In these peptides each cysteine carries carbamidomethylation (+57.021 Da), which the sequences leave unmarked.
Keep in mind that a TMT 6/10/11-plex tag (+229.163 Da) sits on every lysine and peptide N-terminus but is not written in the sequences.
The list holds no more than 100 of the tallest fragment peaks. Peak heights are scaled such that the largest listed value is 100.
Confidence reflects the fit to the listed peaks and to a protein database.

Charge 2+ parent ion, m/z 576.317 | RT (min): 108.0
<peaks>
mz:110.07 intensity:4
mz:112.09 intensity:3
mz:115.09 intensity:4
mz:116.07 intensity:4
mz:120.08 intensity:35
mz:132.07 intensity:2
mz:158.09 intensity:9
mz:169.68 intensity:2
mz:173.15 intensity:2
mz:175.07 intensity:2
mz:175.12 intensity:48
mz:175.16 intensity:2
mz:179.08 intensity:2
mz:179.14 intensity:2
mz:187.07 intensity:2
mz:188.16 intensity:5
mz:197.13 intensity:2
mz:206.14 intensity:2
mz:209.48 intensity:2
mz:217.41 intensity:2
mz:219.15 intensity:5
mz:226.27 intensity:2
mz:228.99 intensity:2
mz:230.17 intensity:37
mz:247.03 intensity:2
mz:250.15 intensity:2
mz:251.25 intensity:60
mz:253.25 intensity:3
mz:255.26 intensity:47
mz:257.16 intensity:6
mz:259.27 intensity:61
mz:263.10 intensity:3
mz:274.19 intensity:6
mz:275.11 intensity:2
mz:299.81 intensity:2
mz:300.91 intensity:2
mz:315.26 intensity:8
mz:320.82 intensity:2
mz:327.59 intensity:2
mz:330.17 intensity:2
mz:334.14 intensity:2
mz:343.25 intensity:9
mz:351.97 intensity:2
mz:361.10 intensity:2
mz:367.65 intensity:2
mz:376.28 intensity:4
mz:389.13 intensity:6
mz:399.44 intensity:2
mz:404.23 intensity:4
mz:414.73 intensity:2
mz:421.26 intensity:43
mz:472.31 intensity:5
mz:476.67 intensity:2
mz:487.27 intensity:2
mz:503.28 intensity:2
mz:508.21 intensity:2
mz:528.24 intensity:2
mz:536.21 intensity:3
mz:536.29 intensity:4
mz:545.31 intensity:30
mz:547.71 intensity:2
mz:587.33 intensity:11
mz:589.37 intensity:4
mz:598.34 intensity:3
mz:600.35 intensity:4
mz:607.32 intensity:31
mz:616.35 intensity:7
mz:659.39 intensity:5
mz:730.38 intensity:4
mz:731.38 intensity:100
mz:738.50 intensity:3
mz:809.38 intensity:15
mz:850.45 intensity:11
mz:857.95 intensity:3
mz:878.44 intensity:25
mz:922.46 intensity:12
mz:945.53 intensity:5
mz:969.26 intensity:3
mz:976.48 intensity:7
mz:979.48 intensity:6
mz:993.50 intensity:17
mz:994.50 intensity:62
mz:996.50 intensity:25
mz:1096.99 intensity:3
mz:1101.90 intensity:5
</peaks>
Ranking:
* LSDADFVR [confident]
Mods: only the fixed ones
Formula: C48[13C]4H83N12[15N]O16
Calculated mass: 1150.6185 Da
Backbone bonds with an ion: 6 of 7
Measured neutral mass: 1150.619 Da
Stretches of unproven order: S2-D3
Explained peaks: 175.12 is y1 | 274.19 is y2 | 421.26 is y3 | 536.29 is y4 | 607.32 is y5 | 809.38 is y7 | 343.25 is b1 | 545.31 is b3 | 616.35 is b4 | 731.38 is b5 | 878.44 is b6 | 158.09 is y1-NH3 | 257.16 is y2-NH3 | 404.23 is y3-NH3 | 598.34 is b4-H2O | 315.26 is a1 | 850.45 is a6 | 187.07 is internal DA | 263.10 is internal DF | 334.14 is internal ADF | 389.13 is internal SDAD | 112.09 is immonium R-NH3 | 120.08 is immonium F | 230.17 is whole tag

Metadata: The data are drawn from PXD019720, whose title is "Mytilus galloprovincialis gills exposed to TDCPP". This sample is of Mytilus galloprovincialis origin. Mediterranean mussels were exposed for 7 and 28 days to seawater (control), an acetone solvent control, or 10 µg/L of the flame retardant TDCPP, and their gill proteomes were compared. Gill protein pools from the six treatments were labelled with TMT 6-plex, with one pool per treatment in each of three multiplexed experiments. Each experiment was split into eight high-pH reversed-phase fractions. The sample: run type: fraction series; material: gills; mixed conditions: control, solvent control (acetone) and TDCPP 10 µg/L at 7 and 28 days; extract: high pH reversed-phase peptide fraction; fraction: fraction 3. The proteins underwent trypsin digestion. Measurements were performed with LTQ Orbitrap Elite as the instrument.